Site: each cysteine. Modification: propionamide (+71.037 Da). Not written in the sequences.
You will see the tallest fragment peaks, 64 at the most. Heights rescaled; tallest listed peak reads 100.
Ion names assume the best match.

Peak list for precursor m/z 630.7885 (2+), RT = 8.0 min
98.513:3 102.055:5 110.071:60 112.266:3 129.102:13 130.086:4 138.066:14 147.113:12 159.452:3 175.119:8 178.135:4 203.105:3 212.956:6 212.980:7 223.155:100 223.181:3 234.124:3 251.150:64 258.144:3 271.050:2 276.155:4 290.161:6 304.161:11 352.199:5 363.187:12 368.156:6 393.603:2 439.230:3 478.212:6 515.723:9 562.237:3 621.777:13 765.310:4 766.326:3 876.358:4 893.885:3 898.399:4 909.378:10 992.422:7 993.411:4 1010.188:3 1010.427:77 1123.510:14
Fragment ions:
y1 +K 147.113
y2 +E 276.155
y3 +S 363.187
y4 +D 478.212
y8 909.378
y9 +T 1010.427
y10 +I 1123.510
b2 +HI 251.150
b3 +T 352.199
b4 +S 439.230
y1-H2O 129.102
y1-NH3 130.086
y2-H2O 258.144
y9-H2O 992.422
a2 223.155
prec-H2O++ 621.777
imm E 102.055
imm H 110.071
Possible identities: {"HITSTNEDSEK": 0.99}
Modifications: none; Molecular formula: C50H81N15O23; Bonds covered: 8 of 10; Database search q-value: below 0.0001; Order not fixed by the main ion series: T5-E7

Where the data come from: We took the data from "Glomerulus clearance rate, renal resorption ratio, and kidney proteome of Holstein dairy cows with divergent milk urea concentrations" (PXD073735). The sample analysed here came from Bos taurus. The sample: strain: German Holstein; material: kidney cortex and medulla; medium: total mixed ration, 15% crude protein. The digesting enzyme was trypsin. Instrument: Q Exactive HF.